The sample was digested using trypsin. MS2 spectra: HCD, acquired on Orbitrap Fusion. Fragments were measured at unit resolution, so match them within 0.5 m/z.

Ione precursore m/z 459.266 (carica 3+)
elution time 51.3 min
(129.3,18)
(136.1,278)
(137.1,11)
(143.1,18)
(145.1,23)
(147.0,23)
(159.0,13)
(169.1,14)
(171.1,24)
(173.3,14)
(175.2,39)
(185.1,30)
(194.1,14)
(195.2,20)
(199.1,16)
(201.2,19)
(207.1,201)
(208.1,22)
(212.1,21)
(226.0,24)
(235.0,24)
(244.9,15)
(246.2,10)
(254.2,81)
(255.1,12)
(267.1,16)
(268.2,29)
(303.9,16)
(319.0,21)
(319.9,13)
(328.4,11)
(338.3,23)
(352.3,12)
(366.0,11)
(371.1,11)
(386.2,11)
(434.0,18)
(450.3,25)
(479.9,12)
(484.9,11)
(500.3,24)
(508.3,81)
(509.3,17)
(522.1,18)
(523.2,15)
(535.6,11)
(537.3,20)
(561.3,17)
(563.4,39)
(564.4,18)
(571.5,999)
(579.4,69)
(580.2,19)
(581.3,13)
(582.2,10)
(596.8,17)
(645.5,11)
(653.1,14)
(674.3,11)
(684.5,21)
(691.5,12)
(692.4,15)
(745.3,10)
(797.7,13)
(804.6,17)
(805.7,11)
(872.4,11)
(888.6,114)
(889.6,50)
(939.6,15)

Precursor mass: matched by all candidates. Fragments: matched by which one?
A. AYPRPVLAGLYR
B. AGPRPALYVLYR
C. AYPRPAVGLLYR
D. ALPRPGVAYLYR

A, that is, AYPRPVLAGLYR. A count of matched b and y ions gives 15 for A, 5 for B, 11 for C and 8 for D.

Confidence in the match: 99%
Peak assignments: 175.2 is y1 | 338.3 is y2 | 508.3 is y4 | 579.4 is y5 | 888.6 is y8 | 571.5 is y10++ | 684.5 is b6 | 207.1 is a2 | 136.1 is imm(Y) | 509.3 is y4 isotope | 580.2 is y5 isotope | 889.6 is y8 isotope